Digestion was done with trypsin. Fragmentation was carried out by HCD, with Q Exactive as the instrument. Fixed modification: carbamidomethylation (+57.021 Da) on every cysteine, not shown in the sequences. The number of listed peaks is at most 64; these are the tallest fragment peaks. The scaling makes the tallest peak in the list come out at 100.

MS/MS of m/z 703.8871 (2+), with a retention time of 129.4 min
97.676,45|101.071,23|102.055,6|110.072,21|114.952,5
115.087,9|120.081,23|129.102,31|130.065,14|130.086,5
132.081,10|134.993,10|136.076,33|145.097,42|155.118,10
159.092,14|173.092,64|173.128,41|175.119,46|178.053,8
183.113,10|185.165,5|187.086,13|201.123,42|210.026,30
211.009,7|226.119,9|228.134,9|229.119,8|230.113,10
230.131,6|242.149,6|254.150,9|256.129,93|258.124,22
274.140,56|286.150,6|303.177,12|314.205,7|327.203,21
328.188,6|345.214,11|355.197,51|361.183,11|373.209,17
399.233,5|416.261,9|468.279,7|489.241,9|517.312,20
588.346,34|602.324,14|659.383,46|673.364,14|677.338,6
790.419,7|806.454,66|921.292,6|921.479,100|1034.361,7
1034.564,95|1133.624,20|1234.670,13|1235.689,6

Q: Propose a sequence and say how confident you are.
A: TATVLDFAATLQR [near certain, 99%]

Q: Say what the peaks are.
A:
m/z 101.071: imm. Q
m/z 120.081: imm. F
m/z 145.097: a2
m/z 173.092: b2
m/z 173.128: internal TV-28
m/z 175.119: y1
m/z 183.113: internal TV-18
m/z 201.123: internal TV
m/z 229.119: internal LD
m/z 242.149: internal LQ
m/z 256.129: b3-18
m/z 274.140: b3
m/z 286.150: y2-17
m/z 303.177: y2
m/z 314.205: internal TVL
m/z 328.188: internal VLD
m/z 345.214: a4
m/z 355.197: b4-18
m/z 373.209: b4
m/z 399.233: y3-17
m/z 416.261: y3
m/z 468.279: b5-18
m/z 517.312: y4
m/z 588.346: y5
m/z 659.383: y6
m/z 806.454: y7
m/z 921.479: y8
m/z 1034.564: y9
m/z 1133.624: y10
m/z 1234.670: y11

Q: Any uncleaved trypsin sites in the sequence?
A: No site was missed.